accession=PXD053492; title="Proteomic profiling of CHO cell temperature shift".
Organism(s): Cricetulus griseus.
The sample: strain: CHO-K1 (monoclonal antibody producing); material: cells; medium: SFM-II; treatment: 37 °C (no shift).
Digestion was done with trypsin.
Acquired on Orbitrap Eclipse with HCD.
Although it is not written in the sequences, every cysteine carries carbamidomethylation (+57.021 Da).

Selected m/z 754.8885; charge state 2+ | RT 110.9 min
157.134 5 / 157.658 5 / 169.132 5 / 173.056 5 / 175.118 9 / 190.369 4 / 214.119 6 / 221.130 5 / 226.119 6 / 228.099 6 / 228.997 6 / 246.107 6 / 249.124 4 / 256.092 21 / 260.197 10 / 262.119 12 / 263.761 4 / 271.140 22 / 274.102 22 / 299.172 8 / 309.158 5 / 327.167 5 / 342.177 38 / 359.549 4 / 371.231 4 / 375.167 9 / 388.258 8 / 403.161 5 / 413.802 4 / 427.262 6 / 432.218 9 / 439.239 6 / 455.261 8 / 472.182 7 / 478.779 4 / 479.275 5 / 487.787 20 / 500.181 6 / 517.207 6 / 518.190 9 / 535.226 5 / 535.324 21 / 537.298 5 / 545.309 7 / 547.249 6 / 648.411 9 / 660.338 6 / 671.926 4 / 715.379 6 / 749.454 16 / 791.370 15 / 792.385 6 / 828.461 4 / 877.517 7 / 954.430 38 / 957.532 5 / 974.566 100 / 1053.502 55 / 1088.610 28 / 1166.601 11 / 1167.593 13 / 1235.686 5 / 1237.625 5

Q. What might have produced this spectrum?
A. DGTFNPQTIFQIK [0.99]

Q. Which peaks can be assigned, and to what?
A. 260.20: y2 +IK, 388.26: y3 +Q, 535.32: y4 +F, 648.41: y5 +I, 749.45: y6 +T, 877.52: y7 +Q, 974.57: y8 +P, 487.79: y8++, 1088.61: y9 +N, 1235.69: y10 +F, 173.06: b2 +DG, 274.10: b3 +T, 371.23: y3-NH3, 957.53: y8-NH3, 478.78: y8-H2O++, 479.28: y8-NH3++, 256.09: b3-H2O, 403.16: b4-H2O, 517.21: b5-H2O, 518.19: b5-NH3, 246.11: a3, 221.13: internal TF-CO, 226.12: internal PQ, 249.12: internal TF, 262.12: internal FN, 309.16: internal PQT-H2O, 327.17: internal PQT, 715.38: internal PQTIFQ

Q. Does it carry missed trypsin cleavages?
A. None present.

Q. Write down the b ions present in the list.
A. b2 and b3.